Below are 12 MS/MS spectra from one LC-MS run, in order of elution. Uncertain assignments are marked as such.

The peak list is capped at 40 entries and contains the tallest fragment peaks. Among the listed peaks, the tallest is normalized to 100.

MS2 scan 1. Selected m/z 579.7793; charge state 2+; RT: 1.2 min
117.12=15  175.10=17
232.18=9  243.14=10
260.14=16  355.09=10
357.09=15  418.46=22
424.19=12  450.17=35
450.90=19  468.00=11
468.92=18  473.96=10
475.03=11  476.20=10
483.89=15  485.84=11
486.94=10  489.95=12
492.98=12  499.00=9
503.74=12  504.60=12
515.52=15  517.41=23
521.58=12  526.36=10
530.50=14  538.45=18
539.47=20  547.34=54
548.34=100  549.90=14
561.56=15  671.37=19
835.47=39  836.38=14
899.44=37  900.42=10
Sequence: VC[+57.0215]PSGAM[+15.9949]HKR
Estimated confidence: strong
Alternative assignments: none
Peak assignments: 175.10 = y1; 232.18 = a2; 260.14 = b2; 357.09 = b3; 450.17 = y8++; 530.50 = y9++; 899.44 = y8; 900.42 = y8 isotope

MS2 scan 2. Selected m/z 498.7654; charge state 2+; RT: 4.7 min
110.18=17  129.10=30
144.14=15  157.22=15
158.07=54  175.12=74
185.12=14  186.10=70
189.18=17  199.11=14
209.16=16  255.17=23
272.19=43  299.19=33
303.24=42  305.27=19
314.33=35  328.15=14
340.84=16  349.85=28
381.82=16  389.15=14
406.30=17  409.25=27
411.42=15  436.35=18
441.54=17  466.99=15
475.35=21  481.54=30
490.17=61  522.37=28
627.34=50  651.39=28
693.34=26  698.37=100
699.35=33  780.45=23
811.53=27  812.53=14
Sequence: NAIAHTVDR
Estimated confidence: very strong
Alternative assignments: none
Peak assignments: 110.18 = H immonium; 157.22 = y1-H2O; 158.07 = a2; 175.12 = y1; 186.10 = b2; 272.19 = y2-H2O; 299.19 = b3; 314.33 = y5++; 340.84 = y6-H2O++; 349.85 = y6++; 389.15 = y3; 406.30 = y7++; 627.34 = y5; 698.37 = y6; 699.35 = y6 isotope; 811.53 = y7; 812.53 = y7 isotope

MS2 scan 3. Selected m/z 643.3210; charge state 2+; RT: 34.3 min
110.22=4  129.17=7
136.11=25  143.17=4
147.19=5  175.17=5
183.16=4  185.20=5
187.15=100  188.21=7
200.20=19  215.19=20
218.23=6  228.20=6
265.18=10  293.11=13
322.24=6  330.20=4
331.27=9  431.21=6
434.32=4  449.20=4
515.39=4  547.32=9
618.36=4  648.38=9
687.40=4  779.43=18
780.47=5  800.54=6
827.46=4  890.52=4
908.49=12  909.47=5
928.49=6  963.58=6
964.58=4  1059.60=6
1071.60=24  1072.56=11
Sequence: TIYEMTSELAK
Estimated confidence: very strong
Alternative assignments: none
Peak assignments: 129.17 = y1-H2O; 136.11 = Y immonium; 147.19 = y1; 187.15 = a2; 200.20 = y2-H2O; 215.19 = b2; 218.23 = y2; 265.18 = y5-H2O++; 331.27 = y3; 547.32 = y5; 648.38 = y6; 779.43 = y7; 780.47 = y7 isotope; 890.52 = y8-H2O; 908.49 = y8; 909.47 = y8 isotope; 1071.60 = y9; 1072.56 = y9 isotope

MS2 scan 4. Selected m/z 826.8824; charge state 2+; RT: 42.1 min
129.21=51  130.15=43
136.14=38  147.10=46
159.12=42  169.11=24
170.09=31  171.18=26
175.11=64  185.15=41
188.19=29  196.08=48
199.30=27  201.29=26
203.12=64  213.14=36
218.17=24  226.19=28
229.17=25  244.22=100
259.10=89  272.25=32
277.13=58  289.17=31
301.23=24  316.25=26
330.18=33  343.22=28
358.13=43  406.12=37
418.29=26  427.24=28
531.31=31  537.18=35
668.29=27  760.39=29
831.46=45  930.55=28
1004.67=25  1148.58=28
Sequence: EM[+15.9949]VSEMVANDLEAAK
Estimated confidence: very strong
Alternative assignments: none
Peak assignments: 147.10 = y1; 218.17 = y2; 259.10 = b2-H2O; 277.13 = b2; 289.17 = y3; 358.13 = b3-H2O; 418.29 = y4; 531.31 = y5; 760.39 = y7; 831.46 = y8; 930.55 = y9

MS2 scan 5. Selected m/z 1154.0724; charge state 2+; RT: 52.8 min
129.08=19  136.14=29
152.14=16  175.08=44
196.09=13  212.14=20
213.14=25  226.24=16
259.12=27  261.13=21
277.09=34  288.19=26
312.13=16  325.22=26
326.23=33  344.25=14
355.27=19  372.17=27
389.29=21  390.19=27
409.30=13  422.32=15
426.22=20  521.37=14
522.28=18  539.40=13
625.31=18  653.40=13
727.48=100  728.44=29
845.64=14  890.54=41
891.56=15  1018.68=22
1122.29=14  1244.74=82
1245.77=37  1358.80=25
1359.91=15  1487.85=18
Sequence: EM[+15.9949]LLDAMENPEKYPQLTIR
Estimated confidence: very strong
Alternative assignments: none
Peak assignments: 136.14 = Y immonium; 175.08 = y1; 259.12 = b2-H2O; 277.09 = b2; 288.19 = y2; 372.17 = b3-H2O; 389.29 = y3; 390.19 = b3; 727.48 = y6; 728.44 = y6 isotope; 845.64 = y14++; 890.54 = y7; 891.56 = y7 isotope; 1018.68 = y8; 1244.74 = y10; 1245.77 = y10 isotope; 1358.80 = y11; 1359.91 = y11 isotope; 1487.85 = y12

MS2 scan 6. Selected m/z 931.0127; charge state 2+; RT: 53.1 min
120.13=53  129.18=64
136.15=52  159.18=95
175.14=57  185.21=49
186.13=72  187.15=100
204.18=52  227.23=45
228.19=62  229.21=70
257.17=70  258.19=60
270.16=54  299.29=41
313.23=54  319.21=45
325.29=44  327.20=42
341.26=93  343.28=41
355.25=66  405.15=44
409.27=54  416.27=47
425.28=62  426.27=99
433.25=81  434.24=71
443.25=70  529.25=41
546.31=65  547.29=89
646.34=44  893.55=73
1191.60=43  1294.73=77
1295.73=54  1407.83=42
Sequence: LGVALINTADNSQILYR
Estimated confidence: strong
Alternative assignments: none
Peak assignments: 136.15 = Y immonium; 175.14 = y1; 270.16 = b3; 313.23 = a4; 341.26 = b4; 433.25 = y3-H2O; 546.31 = y4-H2O; 893.55 = y7; 1294.73 = y11; 1295.73 = y11 isotope; 1407.83 = y12

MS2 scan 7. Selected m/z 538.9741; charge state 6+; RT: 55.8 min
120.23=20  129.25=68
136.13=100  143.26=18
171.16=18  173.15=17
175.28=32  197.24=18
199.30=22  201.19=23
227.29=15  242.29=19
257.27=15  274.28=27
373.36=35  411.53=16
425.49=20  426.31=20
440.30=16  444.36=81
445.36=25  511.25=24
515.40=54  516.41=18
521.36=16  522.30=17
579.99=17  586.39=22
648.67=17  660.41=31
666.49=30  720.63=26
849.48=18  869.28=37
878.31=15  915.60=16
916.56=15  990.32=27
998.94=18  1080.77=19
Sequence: KIPAHMIIIASHRPDITTYLLGSNAAAVVR
Estimated confidence: strong
Alternative assignments: none
Peak assignments: 136.13 = Y immonium; 175.28 = y1; 242.29 = b2; 257.27 = y2-NH3; 274.28 = y2; 373.36 = y3; 426.31 = y4-H2O; 444.36 = y4; 445.36 = y4 isotope; 515.40 = y5; 516.41 = y5 isotope; 586.39 = y6; 660.41 = b6-H2O; 666.49 = b18+++; 720.63 = b19+++; 998.94 = b18++

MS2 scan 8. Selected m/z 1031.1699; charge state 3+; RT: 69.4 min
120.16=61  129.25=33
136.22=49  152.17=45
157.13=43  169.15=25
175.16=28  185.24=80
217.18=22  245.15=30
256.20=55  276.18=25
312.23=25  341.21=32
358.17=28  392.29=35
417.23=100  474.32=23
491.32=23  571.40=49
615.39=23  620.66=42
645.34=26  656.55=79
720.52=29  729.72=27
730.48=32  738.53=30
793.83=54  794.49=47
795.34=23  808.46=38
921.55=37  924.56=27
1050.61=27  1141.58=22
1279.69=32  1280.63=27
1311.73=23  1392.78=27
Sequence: FPLHEMRDDVAFQIINDELYLDGNAR
Estimated confidence: very strong
Alternative assignments: none
Peak assignments: 120.16 = F immonium; 136.22 = Y immonium; 157.13 = y1-H2O; 175.16 = y1; 217.18 = a2; 245.15 = b2; 358.17 = b3; 417.23 = y4; 571.40 = b9++; 645.34 = y6; 656.55 = b11++; 729.72 = b12++; 793.83 = b13++; 808.46 = y7; 921.55 = y8; 1050.61 = y9; 1141.58 = b9; 1279.69 = y11; 1311.73 = b11; 1392.78 = y12

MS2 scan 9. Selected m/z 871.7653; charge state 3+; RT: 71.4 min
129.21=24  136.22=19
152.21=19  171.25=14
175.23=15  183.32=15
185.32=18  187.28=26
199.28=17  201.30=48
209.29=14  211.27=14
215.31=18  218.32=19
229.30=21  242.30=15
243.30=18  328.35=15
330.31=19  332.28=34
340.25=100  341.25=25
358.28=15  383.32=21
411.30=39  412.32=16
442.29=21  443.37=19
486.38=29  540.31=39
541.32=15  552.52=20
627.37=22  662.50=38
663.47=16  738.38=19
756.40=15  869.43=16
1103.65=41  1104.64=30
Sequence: [-17.0265]-QPMAESELLQGTLEPTNEPYAIAK
Estimated confidence: strong
Alternative assignments: none
Peak assignments: 129.21 = y1-H2O; 136.22 = Y immonium; 209.29 = b2; 218.32 = y2; 340.25 = b3; 383.32 = a4; 411.30 = b4; 540.31 = b5; 541.32 = b5 isotope; 552.52 = y10++; 627.37 = b6; 662.50 = y6; 663.47 = y6 isotope; 738.38 = b7-H2O; 756.40 = b7; 869.43 = b8; 1103.65 = y10; 1104.64 = y10 isotope

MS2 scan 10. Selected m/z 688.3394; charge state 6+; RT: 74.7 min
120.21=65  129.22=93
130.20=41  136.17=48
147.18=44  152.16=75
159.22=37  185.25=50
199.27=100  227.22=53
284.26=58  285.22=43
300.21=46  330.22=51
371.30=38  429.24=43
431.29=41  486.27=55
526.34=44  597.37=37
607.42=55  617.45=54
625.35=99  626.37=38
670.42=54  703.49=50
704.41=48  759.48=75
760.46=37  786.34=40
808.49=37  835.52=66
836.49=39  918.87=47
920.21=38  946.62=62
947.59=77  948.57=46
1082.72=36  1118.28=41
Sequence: EVC[+57.0215]HVPLIASGGAGTMEHFLEAFRDADVDGALAASVFHK
Estimated confidence: strong
Alternative assignments: none
Peak assignments: 120.21 = F immonium; 129.22 = y1-H2O; 147.18 = y1; 284.26 = y2; 431.29 = y3; 526.34 = b4; 617.45 = y5; 625.35 = b5; 626.37 = b5 isotope; 759.48 = y7; 760.46 = y7 isotope; 835.52 = b7; 836.49 = b7 isotope

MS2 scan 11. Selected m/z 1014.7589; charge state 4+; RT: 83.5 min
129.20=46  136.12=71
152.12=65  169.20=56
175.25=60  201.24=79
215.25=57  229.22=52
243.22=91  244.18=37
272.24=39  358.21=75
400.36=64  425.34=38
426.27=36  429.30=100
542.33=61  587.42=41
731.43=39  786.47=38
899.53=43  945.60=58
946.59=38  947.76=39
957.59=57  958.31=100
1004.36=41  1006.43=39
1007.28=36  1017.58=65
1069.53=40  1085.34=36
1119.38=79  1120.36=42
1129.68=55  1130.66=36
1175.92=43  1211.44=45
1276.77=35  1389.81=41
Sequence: SVNSMGLGIM[+15.9949]GGGSLEEALTELETGRADAVVVLENDLHR
Estimated confidence: very weak
Alternative assignments: SVNSM[+15.9949]GLGIMGGGSLEEALTELETGRADAVVVLENDLHR, very weak
These differ only in where the modification sits.
Peak assignments (first sequence): 175.25 = y1; 425.34 = y3; 1006.43 = b10; 1017.58 = y29+++; 1119.38 = y20++; 1175.92 = y21++; 1211.44 = y22++

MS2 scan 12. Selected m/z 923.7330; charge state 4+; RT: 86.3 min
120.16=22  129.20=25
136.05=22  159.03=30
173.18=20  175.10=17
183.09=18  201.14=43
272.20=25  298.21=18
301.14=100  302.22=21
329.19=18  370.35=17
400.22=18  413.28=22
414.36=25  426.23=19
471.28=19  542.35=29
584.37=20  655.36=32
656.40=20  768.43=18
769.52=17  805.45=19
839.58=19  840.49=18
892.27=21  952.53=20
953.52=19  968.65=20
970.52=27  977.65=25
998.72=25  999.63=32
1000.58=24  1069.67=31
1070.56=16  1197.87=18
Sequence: AAEGAAAIIAIGSC[+57.0215]SAWGGVAAAGVNPTGAVSLQEVLPGK
Estimated confidence: strong
Alternative assignments: none
Peak assignments: 129.20 = y1-H2O; 159.03 = W immonium; 272.20 = b3; 301.14 = y3; 329.19 = b4; 400.22 = b5; 414.36 = y4; 471.28 = b6; 542.35 = b7; 655.36 = b8; 768.43 = b9; 839.58 = b10; 952.53 = b11; 970.52 = y9; 1069.67 = y10; 1070.56 = y10 isotope; 1197.87 = b27++ or y12

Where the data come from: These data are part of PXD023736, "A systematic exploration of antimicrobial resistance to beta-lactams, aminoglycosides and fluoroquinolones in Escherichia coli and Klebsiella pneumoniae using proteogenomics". Taxonomy: Escherichia coli. Sample conditions: material: cell pellet; medium: Mueller-Hinton II broth; time: overnight culture. Enzymatic digestion was performed using trypsin. Mass spectrometer Orbitrap Fusion Lumos, fragmentation HCD. MS2 resolution: low (0.5 m/z tolerance).